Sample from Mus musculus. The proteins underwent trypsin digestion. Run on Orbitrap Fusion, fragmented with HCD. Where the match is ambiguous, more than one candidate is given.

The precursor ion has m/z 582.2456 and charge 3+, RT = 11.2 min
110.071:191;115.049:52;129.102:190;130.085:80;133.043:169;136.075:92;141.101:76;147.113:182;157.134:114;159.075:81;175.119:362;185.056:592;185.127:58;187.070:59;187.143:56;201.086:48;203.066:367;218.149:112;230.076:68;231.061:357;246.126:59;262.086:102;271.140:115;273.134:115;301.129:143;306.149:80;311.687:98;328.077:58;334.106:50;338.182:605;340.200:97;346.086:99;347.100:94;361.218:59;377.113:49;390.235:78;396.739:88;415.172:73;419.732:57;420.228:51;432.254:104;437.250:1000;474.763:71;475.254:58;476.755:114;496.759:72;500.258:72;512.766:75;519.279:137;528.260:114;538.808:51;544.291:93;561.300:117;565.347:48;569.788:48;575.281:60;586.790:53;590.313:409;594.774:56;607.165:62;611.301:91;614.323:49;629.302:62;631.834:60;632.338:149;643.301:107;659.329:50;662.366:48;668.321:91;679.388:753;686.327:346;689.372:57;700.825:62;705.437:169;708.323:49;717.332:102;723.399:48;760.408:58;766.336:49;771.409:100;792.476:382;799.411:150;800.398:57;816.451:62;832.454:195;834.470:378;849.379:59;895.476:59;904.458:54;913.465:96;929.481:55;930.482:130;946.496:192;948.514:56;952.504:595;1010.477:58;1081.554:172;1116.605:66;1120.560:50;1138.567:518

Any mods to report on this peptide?
Yes. To be listed: oxidation on M5, carbamidomethylation on C8 and a diglycine remnant of ubiquitin on K10.

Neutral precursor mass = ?
The calculation (m/z − 1.00728) × 3 returns 1743.715 Da.

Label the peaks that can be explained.
* 175.119 = y1+
* 338.182 = y2+
* 437.250 = y3+
* 679.388 = y4+
* 340.200 = y4++
* 792.476 = y5+
* 396.739 = y5++
* 952.504 = y6+
* 476.755 = y6++
* 1081.554 = y7+
* 1138.567 = y8+
* 569.788 = y8++
* 643.301 = y9++
* 231.061 = b2+
* 346.086 = b3+
* 607.165 = b5+
* 420.228 = y3-NH3+
* 662.366 = y4-NH3+
* 1120.560 = y8-H2O+
* 328.077 = b3-H2O+
* 203.066 = a2+
* 159.075 = GE-CO internal
* 187.070 = GE internal
* 230.076 = DN internal
* 262.086 = NM(+15.99) internal
* 334.106 = M(+15.99)GE internal
* 347.100 = GEC(+57.02) internal
* 377.113 = DNM(+15.99) internal
* 133.043 = immonium C(cam)
* 136.075 = immonium Y

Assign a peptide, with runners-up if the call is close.
1. DDDNM(+15.99)GEC(+57.02)LK(+114.04)VYR (confidence 99%)

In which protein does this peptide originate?
Immunity-related GTPase family M protein 1 (Irgm1, Q60766), residues 296 to 308 (other genes whose proteins hold it: 1).

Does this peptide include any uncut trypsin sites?
Missed cleavages: none.

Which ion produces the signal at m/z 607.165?
The peak at m/z 607.165 comes from b5+, that is, the first 5 residues (DDDNM), charge 1+.